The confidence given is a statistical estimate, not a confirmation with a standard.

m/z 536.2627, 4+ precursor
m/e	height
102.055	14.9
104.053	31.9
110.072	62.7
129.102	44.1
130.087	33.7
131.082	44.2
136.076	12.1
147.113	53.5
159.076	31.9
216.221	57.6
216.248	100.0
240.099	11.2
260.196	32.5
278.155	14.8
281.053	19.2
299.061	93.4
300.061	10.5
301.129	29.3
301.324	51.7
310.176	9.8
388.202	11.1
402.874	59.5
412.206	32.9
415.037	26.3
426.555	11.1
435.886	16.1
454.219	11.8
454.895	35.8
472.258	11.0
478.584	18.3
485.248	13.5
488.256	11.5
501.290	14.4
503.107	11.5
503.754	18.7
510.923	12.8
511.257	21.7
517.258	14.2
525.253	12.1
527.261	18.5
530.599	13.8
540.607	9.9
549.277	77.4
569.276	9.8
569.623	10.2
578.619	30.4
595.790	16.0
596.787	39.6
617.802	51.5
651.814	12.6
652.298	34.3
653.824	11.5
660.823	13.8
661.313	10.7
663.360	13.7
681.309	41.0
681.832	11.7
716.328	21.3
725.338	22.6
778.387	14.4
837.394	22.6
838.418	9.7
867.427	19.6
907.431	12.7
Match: TPGQRSRADAGHAGVSANMMK
Match confidence: 0.99
Runners-up: none found
Calculated mass: 2141.0218 Da
Error: -0.1 ppm
Share of listed intensity explained: 36%
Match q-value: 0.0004
Precursor neutral mass: 2141.022 Da
Assignments: 104.05 (M immonium), 110.07 (H immonium), 129.10 (y1-H2O), 130.09 (y1-NH3), 147.11 (y1), 278.16 (y2), 412.21 (b12+++), 435.89 (b13+++), 454.90 (b14+++), 485.25 (b9++), 540.61 (b17+++), 549.28 (b11++), 578.62 (b18+++), 617.80 (b12++), 681.31 (y6), 681.83 (b14++), 837.39 (y8), 867.43 (b18++)

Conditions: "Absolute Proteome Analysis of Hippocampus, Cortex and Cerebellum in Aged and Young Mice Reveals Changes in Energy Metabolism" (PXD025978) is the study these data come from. The analysed material came from Mus musculus. Experimental condition: strain: C57BL/10J; extract: SDS lysate, MED FASP LysC and trypsin digest. Protein digestion was performed with trypsin. These are HCD spectra acquired on Q Exactive HF.